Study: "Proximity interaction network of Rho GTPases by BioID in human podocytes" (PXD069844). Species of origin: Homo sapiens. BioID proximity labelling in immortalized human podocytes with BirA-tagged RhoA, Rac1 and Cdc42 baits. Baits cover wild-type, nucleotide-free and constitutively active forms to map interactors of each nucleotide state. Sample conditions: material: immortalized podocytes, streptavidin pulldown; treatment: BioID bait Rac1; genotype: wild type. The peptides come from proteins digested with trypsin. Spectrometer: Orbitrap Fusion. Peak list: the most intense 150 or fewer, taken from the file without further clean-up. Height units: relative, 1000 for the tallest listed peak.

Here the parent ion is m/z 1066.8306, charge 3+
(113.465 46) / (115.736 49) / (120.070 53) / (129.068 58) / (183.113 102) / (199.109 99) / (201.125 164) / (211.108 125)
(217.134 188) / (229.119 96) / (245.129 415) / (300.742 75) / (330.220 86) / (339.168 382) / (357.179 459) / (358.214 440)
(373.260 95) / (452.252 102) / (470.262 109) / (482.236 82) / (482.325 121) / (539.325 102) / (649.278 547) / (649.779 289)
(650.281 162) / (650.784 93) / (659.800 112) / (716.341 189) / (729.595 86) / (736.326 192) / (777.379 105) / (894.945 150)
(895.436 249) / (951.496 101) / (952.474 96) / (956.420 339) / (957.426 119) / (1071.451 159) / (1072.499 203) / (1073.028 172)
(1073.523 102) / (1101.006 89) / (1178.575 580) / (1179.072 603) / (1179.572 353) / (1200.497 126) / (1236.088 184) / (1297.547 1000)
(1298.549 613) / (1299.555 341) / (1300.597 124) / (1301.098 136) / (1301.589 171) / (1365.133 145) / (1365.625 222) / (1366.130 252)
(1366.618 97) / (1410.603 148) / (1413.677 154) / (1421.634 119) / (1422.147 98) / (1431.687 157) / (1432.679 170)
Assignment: EVQLEEDPDLQLPFLLPEDGYSC[Carboxymethyl]DVVR plus a sodium ion in place of a proton (+21.982 Da), site not determined
Confidence in the match: strong
Measured neutral mass: 3197.470 Da
Annotated peaks:
201.13  a2
211.11  b2-H2O
217.13  internal-PF-CO
229.12  b2
245.13  internal-PF
339.17  b3-H2O
357.18  b3
358.21  internal-LPF
373.26  y3
452.25  b4-H2O
470.26  b4
649.28  y11 2+
649.78  y11 2+ isotope
650.28  y11 2+ 2nd isotope
650.78  y11 2+ 3rd isotope
736.33  y6
956.42  y8
957.43  y8 isotope
1071.45  y9
1178.58  y20 2+
1179.07  y20 2+ isotope
1179.57  y20 2+ 2nd isotope
1200.50  y10
1236.09  y21 2+
1297.55  y11
1298.55  y11 isotope
1299.56  y11 2nd isotope
1300.60  y22 2+
1301.10  y22 2+ isotope
1301.59  y22 2+ 2nd isotope
1365.13  y23 2+
1365.63  y23 2+ isotope
1366.13  y23 2+ 2nd isotope
1410.60  y12
1413.68  b12-H2O
1431.69  b12
1432.68  b12 isotope